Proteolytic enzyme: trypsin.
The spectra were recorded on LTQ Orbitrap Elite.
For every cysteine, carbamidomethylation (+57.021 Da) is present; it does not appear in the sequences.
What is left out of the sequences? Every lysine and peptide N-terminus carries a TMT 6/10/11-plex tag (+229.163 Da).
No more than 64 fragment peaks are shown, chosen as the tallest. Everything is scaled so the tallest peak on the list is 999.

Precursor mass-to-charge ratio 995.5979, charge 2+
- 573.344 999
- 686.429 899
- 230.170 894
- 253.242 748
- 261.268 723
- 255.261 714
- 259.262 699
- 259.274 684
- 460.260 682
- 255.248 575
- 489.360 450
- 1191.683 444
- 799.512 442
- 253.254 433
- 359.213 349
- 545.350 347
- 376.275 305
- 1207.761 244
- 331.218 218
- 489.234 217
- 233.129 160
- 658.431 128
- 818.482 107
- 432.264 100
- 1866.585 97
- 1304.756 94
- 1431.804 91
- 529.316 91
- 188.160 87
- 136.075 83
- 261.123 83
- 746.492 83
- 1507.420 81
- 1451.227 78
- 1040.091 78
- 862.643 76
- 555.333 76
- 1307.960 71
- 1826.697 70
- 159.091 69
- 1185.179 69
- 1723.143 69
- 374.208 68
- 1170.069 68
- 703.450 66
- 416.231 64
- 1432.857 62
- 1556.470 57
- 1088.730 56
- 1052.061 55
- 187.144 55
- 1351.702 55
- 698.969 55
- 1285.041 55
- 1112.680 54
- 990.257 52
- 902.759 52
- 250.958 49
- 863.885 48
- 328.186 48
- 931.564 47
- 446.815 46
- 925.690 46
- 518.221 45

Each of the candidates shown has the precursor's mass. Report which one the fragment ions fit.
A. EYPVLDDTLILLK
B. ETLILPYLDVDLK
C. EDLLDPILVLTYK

B

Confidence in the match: 99%
Ions assigned:
136.075 → immonium Y
230.170 → whole tag
233.129 → int. PY-CO
261.123 → int. PY
328.186 → int. LDV
331.218 → a1
359.213 → b1
374.208 → int. LPY
376.275 → y1
432.264 → a2
460.260 → b2
489.234 → int. PYLD
489.360 → y2
545.350 → a3
555.333 → b3-H2O
573.344 → b3
658.431 → a4
686.429 → b4
703.450 → y4
799.512 → b5
818.482 → y5
931.564 → y6
1191.683 → y8
1304.756 → y9